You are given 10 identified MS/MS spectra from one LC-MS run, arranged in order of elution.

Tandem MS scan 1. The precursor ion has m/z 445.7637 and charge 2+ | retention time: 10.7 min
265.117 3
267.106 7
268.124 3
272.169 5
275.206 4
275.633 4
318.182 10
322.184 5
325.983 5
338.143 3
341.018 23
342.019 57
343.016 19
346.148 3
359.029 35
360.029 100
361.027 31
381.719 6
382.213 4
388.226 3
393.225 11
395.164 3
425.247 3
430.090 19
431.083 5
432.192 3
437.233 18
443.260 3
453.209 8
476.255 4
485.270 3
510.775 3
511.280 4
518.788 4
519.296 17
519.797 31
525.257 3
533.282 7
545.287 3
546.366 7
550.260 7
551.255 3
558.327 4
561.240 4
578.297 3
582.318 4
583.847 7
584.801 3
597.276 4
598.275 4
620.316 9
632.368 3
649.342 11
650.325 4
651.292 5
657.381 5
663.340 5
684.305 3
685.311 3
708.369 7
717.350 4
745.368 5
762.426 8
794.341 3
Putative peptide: KLAQAGFR
Reliability: 0.90
Cleavages seen: 4 of 7
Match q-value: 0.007
Source protein: DUF1611 domain-containing protein (MXAN_5109, Q1D260)
Residues: 177-184
Assignments: 322.184 -> y2+ | 381.719 -> y7++ | 578.297 -> y5+ | 649.342 -> y6+ | 762.426 -> y7+
Apparently also in the isolation window: AEHGPSASGM(+15.99)AFR (3+), giving 338.143 -> b3+ | 393.225 -> y3+ | 395.164 -> b4+ | 794.341 -> b9+

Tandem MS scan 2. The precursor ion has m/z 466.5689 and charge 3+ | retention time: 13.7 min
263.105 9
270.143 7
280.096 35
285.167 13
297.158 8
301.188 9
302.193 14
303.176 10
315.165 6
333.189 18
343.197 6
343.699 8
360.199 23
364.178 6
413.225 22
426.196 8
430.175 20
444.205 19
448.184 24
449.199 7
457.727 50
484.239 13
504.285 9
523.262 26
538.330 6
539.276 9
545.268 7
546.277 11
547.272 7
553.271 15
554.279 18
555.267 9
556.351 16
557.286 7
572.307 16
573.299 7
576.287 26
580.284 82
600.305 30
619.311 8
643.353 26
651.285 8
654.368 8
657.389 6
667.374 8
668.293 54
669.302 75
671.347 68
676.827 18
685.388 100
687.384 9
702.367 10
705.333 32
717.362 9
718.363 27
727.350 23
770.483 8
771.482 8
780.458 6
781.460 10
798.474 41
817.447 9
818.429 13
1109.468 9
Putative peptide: VREGTGAFGYNAR
Reliability: 0.90
Cleavages seen: 5 of 12
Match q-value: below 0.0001
Source protein: Chaperonin GroEL 1 (groEL1, Q1D3Y5)
Residues: 468-480
Assignments: 360.199 -> y3+ | 364.178 -> y6++ | 523.262 -> y4+ | 580.284 -> y5+ | 600.305 -> b6+ | 643.353 -> a7+ | 671.347 -> b7+ | 727.350 -> y6+

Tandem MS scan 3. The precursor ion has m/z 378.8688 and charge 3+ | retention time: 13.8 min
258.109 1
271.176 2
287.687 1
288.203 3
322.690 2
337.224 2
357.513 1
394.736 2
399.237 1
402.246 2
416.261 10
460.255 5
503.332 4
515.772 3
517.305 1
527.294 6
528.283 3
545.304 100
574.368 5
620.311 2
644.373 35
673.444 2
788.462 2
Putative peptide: SQMDVASLKR
Reliability: 0.90
Cleavages seen: 5 of 9
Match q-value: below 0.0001
Source protein: Non-ribosomal peptide synthetase (mchB, Q1D517)
Residues: 67-76
Assignments: 287.687 -> y5++ | 337.224 -> y6++ | 394.736 -> y7++ | 460.255 -> y8++ | 503.332 -> y4+ | 515.772 -> y9-NH3++ | 574.368 -> y5+ | 673.444 -> y6+ | 788.462 -> y7+

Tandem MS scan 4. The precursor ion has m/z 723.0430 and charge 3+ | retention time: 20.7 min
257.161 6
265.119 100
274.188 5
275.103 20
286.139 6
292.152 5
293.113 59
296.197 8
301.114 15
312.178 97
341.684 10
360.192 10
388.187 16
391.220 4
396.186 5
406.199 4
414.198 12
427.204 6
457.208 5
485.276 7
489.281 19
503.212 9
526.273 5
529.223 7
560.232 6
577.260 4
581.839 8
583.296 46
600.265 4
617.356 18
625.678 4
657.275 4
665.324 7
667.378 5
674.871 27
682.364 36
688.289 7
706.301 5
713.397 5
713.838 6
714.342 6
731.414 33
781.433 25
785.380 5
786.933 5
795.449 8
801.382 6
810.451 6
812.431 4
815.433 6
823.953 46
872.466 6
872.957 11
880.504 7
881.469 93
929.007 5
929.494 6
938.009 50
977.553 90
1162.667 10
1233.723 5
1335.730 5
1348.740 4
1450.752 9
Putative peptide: EYIDGQLDAGKPVVVGVDHR
Reliability: 0.99
Cleavages seen: 16 of 19
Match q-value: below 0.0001
Source protein: LysM domain protein (MXAN_0563, Q1DEU1)
Residues: 434-453
Assignments: 257.161 -> AGK internal | 265.119 -> a2+ | 275.103 -> b2-H2O+ | 286.139 -> IDG internal | 292.152 -> y5++ | 293.113 -> b2+ | 296.197 -> PVV internal | 301.114 -> DGQ internal | 312.178 -> y2+ | 341.684 -> y6++ | 388.187 -> b3-H2O+ | 391.220 -> y7++ | 406.199 -> b3+ | 414.198 -> IDGQ internal | 427.204 -> y3+ | 489.281 -> y9++ | 503.212 -> b4-H2O+ | 526.273 -> y4+ | 560.232 -> b5-H2O+ | 581.839 -> y11++ | 583.296 -> y5+ | 617.356 -> y12++ | 625.678 -> y18+++ | 674.871 -> y13++ | 682.364 -> y6+ | 688.289 -> b6-H2O+ | 706.301 -> b6+ | 731.414 -> y14++ | 781.433 -> y7+ | 786.933 -> y15-NH3++ | 795.449 -> y15++ | 801.382 -> b7-H2O+ | 812.431 -> b16-H2O++ | 815.433 -> y16-NH3++ | 823.953 -> y16++ | 872.466 -> y17-H2O++ | 872.957 -> y17-NH3++ | 880.504 -> y8+ | 881.469 -> y17++ | 929.007 -> y18-H2O++ | 929.494 -> y18-NH3++ | 938.009 -> y18++ | 977.553 -> y9+ | 1162.667 -> y11+ | 1348.740 -> y13+

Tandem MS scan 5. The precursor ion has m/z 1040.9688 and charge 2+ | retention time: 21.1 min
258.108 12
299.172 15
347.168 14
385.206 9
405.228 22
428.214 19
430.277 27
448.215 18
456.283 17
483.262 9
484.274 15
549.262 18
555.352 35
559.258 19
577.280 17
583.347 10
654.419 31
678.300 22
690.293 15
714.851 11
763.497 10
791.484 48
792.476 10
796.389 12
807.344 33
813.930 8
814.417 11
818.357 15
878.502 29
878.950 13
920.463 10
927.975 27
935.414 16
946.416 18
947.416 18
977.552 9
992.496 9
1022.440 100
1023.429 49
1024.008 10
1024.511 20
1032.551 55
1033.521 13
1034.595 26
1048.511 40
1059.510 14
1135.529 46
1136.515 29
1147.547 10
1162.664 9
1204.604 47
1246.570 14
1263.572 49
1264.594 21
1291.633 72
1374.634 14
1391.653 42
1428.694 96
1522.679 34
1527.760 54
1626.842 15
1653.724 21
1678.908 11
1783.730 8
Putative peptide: VAQEMMQQISQEETTGDR
Reliability: 0.99
Cleavages seen: 13 of 17
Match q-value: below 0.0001
Source protein: DNA-directed RNA polymerase subunit beta' (rpoC, Q1D7U2)
Residues: 681-698
Assignments: 299.172 -> b3+ | 347.168 -> y3+ | 428.214 -> b4+ | 448.215 -> y4+ | 549.262 -> y5+ | 559.258 -> b5+ | 678.300 -> y6+ | 690.293 -> b6+ | 807.344 -> y7+ | 818.357 -> b7+ | 935.414 -> y8+ | 946.416 -> b8+ | 947.416 -> y16-NH3++ | 1022.440 -> y9+ | 1059.510 -> b9+ | 1135.529 -> y10+ | 1246.570 -> y11-NH3+ | 1263.572 -> y11+ | 1374.634 -> y12-NH3+ | 1391.653 -> y12+ | 1522.679 -> y13+ | 1653.724 -> y14+

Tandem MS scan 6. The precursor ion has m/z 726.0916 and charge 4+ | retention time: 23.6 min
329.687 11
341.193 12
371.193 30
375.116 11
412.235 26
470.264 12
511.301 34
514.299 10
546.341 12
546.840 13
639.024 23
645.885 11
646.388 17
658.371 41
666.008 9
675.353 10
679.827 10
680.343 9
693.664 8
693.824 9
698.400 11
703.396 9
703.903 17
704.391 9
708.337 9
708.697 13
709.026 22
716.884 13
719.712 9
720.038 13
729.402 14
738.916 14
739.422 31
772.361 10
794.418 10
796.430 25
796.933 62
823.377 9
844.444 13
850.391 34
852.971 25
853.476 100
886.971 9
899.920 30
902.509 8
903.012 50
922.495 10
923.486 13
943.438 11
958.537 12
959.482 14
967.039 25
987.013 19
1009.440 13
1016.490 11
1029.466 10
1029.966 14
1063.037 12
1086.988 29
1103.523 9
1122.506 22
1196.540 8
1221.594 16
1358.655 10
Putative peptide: FREFGADADLVHPDEVSGDDAFVAHGK
Reliability: 0.99
Cleavages seen: 15 of 26
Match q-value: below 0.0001
Source protein: Carboxylate--amine ligase (MXAN_2939, Q1D874)
Residues: 213-239
Assignments: 329.687 -> y6++ | 341.193 -> y3+ | 375.116 -> SGDD internal | 412.235 -> y4+ | 511.301 -> y5+ | 658.371 -> y6+ | 679.827 -> b12++ | 693.664 -> y20+++ | 708.337 -> b6+ | 729.402 -> y7+ | 772.361 -> y15++ | 823.377 -> b7+ | 844.444 -> y8+ | 850.391 -> b15++ | 899.920 -> b16++ | 943.438 -> b17++ | 1009.440 -> b9+ | 1016.490 -> y10+ | 1029.466 -> b19++ | 1029.966 -> b19++ isotope | 1086.988 -> b20++ | 1103.523 -> y11+ | 1122.506 -> b10+ | 1221.594 -> b11+ | 1358.655 -> b12+

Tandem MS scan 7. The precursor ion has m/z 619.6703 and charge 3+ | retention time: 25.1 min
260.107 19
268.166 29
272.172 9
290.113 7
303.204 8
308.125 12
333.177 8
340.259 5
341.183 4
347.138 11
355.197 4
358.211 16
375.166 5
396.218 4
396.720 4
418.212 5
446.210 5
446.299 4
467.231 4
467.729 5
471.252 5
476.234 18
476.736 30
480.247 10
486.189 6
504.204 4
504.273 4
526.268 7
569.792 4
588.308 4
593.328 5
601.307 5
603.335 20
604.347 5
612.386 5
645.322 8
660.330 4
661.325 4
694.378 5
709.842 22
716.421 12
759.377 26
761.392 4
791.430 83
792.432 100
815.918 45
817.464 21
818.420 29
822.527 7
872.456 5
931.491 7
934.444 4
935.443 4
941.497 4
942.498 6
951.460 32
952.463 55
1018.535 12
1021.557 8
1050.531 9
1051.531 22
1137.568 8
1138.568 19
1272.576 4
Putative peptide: LLLVEDDDVQRDSLVK
Reliability: 0.90
Cleavages seen: 6 of 15
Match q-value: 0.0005
Source protein: histidine kinase (MXAN_6735, Q1CXM1)
Residues: 2212-2227
Assignments: 340.259 -> b3+ | 446.299 -> y4+ | 645.322 -> y11++ | 709.842 -> y12++ | 759.377 -> y13++ | 815.918 -> y14++ | 872.456 -> y15++
Apparently also in the isolation window: VSVC(+57.02)PTLFGEK (2+), giving 333.177 -> y3+ | 446.210 -> b4+ | 480.247 -> y4+ | 593.328 -> y5+ | 694.378 -> y6+ | 791.430 -> y7+ | 951.460 -> y8+ | 1050.531 -> y9+ | 1137.568 -> y10+

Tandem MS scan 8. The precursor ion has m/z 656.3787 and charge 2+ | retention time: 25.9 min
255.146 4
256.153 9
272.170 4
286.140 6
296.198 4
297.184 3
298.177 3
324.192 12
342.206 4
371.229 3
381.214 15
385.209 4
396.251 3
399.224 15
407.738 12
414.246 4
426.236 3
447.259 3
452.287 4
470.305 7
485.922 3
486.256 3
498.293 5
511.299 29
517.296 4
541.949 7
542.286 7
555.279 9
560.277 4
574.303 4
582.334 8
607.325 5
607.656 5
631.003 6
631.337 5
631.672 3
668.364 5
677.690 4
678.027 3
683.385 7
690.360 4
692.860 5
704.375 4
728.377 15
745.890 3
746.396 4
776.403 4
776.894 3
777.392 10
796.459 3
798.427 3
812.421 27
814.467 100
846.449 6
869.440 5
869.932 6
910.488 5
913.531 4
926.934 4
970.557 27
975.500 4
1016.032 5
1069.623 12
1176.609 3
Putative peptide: ELVGVPTVQEIK
Reliability: 0.90
Cleavages seen: 5 of 11
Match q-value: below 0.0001
Source protein: Uncharacterized protein (MXAN_3776, Q1D5W5)
Residues: 141-152
Assignments: 298.177 -> VPT internal | 324.192 -> b3-H2O+ | 342.206 -> b3+ | 371.229 -> y3-H2O+ | 381.214 -> b4-H2O+ | 399.224 -> b4+ | 407.738 -> y7++ | 426.236 -> PTVQ internal | 498.293 -> b5+ | 517.296 -> y4+ | 555.279 -> PTVQE internal | 668.364 -> PTVQEI internal | 796.459 -> y7-H2O+ | 814.467 -> y7+ | 913.531 -> y8+ | 970.557 -> y9+ | 1069.623 -> y10+
Apparently also in the isolation window: RGQGPETTIVHHAAPAPVAASVGVEYTAPAAPR (5+), giving 272.170 -> y2+ | 414.246 -> y4+ | 511.299 -> y5+ | 582.334 -> y6+ | 683.385 -> y7+ | 846.449 -> y8+ | 1176.609 -> b11+

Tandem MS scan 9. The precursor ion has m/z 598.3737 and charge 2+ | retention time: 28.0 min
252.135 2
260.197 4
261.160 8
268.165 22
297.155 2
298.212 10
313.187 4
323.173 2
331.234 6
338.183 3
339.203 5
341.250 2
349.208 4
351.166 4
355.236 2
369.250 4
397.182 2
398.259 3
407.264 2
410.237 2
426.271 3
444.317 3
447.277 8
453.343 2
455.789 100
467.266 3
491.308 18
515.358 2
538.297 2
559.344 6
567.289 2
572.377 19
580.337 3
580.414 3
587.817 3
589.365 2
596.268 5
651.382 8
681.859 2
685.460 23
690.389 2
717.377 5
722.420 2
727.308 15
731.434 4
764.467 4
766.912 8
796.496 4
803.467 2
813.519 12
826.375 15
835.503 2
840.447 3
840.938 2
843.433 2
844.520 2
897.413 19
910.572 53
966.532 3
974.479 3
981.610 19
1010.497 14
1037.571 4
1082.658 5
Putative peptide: LTAPQLGAIAIK
Reliability: 0.99
Cleavages seen: 10 of 11
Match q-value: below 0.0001
Source protein: acetyl-CoA C-acetyltransferase (MXAN_3791, Q1D5V0)
Residues: 25-36
Assignments: 260.197 -> y2+ | 268.165 -> b3-H2O+ | 297.155 -> APQ internal | 313.187 -> GAIA internal | 331.234 -> y3+ | 339.203 -> PQL internal | 355.236 -> LGAI internal | 407.264 -> y8++ | 410.237 -> APQL internal | 444.317 -> y4+ | 447.277 -> y9-NH3++ | 455.789 -> y9++ | 491.308 -> y10++ | 515.358 -> y5+ | 572.377 -> y6+ | 589.365 -> parent-H2O++ | 685.460 -> y7+ | 796.496 -> y8-NH3+ | 813.519 -> y8+ | 910.572 -> y9+ | 981.610 -> y10+ | 1082.658 -> y11+
Apparently also in the isolation window: AILAVMEEYR (2+), giving 298.212 -> b3+ | 338.183 -> y2+ | 369.250 -> b4+ | 596.268 -> y4+ | 727.308 -> y5+ | 826.375 -> y6+ | 897.413 -> y7+ | 1010.497 -> y8+

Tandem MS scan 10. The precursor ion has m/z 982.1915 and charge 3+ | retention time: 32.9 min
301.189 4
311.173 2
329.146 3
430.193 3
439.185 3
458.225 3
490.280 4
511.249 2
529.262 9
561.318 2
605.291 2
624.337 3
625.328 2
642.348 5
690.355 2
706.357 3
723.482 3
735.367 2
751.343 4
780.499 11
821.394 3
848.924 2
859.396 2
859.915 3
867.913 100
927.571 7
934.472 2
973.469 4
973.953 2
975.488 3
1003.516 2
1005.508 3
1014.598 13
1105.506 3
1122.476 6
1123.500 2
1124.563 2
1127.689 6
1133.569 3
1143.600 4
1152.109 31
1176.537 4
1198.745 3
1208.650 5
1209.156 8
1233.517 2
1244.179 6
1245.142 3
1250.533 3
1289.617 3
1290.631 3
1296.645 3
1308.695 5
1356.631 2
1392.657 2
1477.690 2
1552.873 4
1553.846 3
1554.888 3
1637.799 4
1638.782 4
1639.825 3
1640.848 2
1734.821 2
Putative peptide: VTQEALPAEGHATSPEQALSFGPLLVGPK
Reliability: 0.90
Cleavages seen: 12 of 28
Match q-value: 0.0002
Source protein: Polyketide/non-ribosomal peptide synthetase (MXAN_2798, Q1D8K8)
Residues: 1051-1079
Assignments: 301.189 -> y3+ | 311.173 -> b3-H2O+ | 329.146 -> QEA internal | 430.193 -> TQEA internal | 458.225 -> b4+ | 511.249 -> b5-H2O+ | 529.262 -> b5+ | 624.337 -> b6-H2O+ | 625.328 -> b6-NH3+ | 642.348 -> b6+ | 723.482 -> y7+ | 780.499 -> y8+ | 927.571 -> y9+ | 1014.598 -> y10+ | 1127.689 -> y11+ | 1133.569 -> b11+ | 1143.600 -> y23-NH3++ | 1152.109 -> y23++ | 1208.650 -> y24++ | 1209.156 -> y24++ isotope | 1244.179 -> y25++ | 1308.695 -> y26++ | 1392.657 -> b14+ | 1552.873 -> y15+

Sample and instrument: Sampled organism(s): Myxococcus xanthus DK 1622. Sample conditions: strain: DK1622 background; material: cells. Proteins were cut into peptides with trypsin. Acquisition details: instrument Orbitrap Exploris 480, fragmentation HCD.